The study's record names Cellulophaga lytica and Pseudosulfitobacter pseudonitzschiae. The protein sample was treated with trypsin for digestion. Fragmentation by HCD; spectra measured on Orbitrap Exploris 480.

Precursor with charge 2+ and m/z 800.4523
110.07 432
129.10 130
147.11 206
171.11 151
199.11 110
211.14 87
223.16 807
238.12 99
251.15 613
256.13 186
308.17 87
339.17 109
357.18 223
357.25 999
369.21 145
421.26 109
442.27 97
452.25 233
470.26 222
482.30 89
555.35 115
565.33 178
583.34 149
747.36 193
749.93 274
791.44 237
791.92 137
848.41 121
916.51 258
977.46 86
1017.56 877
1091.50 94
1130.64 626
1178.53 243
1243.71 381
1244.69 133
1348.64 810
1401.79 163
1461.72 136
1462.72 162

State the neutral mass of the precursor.
1598.890 Da, i.e. (m/z − 1.00728) × 2.

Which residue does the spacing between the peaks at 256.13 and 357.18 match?
gap=101.05; residue=threonine (T); residue mass=101.05

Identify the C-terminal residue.
It is lysine (K).

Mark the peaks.
147.11 = y1 +K, 357.25 = y3 +PI, 916.51 = y9, 1017.56 = y10 +T, 1130.64 = y11 +I, 1401.79 = y14 +GTL, 749.93 = y15^2 +P, 199.11 = b2 +TP, 256.13 = b3 +G, 357.18 = b4 +T, 470.26 = b5 +L, 583.34 = b6 +I, 129.10 = y1-H2O, 238.12 = b3-H2O, 339.17 = b4-H2O, 452.25 = b5-H2O, 565.33 = b6-H2O, 171.11 = a2, 555.35 = a6, 791.44 = precursor-H2O^2, 211.14 = int. IP, 369.21 = int. PGTL, 482.30 = int. PGTLI

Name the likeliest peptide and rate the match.
#1 TPGTLITSNTSGIPIK: 99%
Further peaks fit a co-eluting peptide: HIGLSNETPWGTMR (2+, m/z 799.89): 251.15 = b2, 308.17 = b3, 421.26 = b4, 747.36 = y6, 848.41 = y7, 1348.64 = y12, 1461.72 = y13